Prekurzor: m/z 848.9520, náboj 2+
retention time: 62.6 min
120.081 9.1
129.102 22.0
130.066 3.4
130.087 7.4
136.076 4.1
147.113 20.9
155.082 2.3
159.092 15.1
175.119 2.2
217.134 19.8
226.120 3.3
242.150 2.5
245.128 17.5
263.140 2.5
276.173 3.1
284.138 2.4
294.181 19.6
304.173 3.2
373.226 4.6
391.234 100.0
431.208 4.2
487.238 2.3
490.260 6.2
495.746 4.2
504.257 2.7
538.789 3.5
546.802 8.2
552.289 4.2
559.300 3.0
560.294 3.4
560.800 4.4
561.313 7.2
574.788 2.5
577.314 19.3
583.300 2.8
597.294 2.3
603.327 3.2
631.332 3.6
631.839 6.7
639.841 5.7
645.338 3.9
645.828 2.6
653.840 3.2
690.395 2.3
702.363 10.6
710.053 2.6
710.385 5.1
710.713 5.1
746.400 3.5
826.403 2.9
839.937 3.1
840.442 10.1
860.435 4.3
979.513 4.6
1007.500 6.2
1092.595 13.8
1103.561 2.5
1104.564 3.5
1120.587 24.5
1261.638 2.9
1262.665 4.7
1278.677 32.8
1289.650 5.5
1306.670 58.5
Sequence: RFKEANNFLWPFK, 0.99
Modifications: none; Chemical formula: C83H117N21O18; Mass error: +0.5 ppm; Explained intensity: 83%; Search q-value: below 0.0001; Taxon: Mus musculus; Precursor neutral mass: 1695.889 Da; Residues whose order the peaks leave open: R1-F2, K3-E4, A5-N6
Fragment assignments: y1+ 147.113, y2+ 294.181, y3+ 391.234, y4+ 577.314, y5+ 690.395, b2+ 304.173, b4+ 561.313, b6+ 746.400, b7+ 860.435, b8+ 1007.500, b8++ 504.257, b9+ 1120.587, b9++ 560.800, b10+ 1306.670, b10++ 653.840, b11++ 702.363, y1-H2O+ 129.102, y1-NH3+ 130.087, y2-H2O+ 276.173, y3-H2O+ 373.226, y4-H2O+ 559.300, y4-NH3+ 560.294, b8-NH3++ 495.746, b9-NH3+ 1103.561, b9-NH3++ 552.289, b10-NH3+ 1289.650, a8+ 979.513, a9+ 1092.595, a10+ 1278.677, parent-H2O++ 839.937, parent-NH3++ 840.442, internal PF-CO 217.134, internal PF 245.128, internal WP 284.138, internal WPF 431.208, imm F 120.081, imm W 159.092

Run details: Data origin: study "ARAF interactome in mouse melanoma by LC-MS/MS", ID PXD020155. Sampled organism(s): Mus musculus. Peptides were generated by digestion with trypsin. Fragmentation by HCD; spectra measured on Q Exactive HF-X.